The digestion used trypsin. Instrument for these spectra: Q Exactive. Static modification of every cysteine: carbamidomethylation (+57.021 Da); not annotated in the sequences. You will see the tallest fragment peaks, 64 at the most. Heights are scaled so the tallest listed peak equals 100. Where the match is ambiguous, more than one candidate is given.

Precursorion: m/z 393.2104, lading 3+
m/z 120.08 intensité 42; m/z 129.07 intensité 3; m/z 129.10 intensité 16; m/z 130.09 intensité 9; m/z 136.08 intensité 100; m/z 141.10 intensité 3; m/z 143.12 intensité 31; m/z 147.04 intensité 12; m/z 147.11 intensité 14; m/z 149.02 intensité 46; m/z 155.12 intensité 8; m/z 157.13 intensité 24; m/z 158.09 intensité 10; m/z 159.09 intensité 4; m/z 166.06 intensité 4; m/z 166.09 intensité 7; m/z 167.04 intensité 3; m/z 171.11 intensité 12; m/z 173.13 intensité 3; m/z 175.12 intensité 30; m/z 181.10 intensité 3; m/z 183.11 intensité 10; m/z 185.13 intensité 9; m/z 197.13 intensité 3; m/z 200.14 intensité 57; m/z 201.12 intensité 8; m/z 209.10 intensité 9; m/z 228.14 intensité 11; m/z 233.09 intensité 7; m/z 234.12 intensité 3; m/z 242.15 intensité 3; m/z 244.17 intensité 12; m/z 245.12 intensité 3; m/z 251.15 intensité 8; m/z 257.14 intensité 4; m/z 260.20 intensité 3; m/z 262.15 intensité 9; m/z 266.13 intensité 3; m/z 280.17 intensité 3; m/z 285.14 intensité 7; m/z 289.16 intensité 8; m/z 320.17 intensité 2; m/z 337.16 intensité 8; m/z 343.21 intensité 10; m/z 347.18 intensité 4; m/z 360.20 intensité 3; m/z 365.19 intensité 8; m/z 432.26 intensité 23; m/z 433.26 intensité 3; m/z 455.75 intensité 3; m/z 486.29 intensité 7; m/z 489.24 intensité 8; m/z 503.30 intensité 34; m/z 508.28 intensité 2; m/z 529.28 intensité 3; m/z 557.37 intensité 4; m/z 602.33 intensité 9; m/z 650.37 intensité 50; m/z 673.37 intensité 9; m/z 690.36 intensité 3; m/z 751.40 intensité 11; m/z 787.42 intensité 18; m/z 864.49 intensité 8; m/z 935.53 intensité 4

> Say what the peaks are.
| m/z | ion |
|---|---|
| 175.12 | y1+ |
| 262.15 | y2+ |
| 432.26 | y4+ |
| 503.30 | y5+ |
| 650.37 | y6+ |
| 787.42 | y7+ |
| 158.09 | y1-NH3+ |
| 245.12 | y2-NH3+ |
| 242.15 | int AGL |
| 365.19 | int NIH |
| 120.08 | Imm-F |
| 136.08 | Imm-Y |

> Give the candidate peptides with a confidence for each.
YNIHFAGLSR
Chance of being right: 99%

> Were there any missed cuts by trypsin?
None were missed.

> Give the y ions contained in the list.
y1, y2, y4, y5, y6 and y7.

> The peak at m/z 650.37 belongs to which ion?
The peak at m/z 650.37 is y6+: the last 6 residues (FAGLSR), charge 1+.

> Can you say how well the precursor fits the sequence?
Computed m/z 393.2086, giving +4.6 ppm error.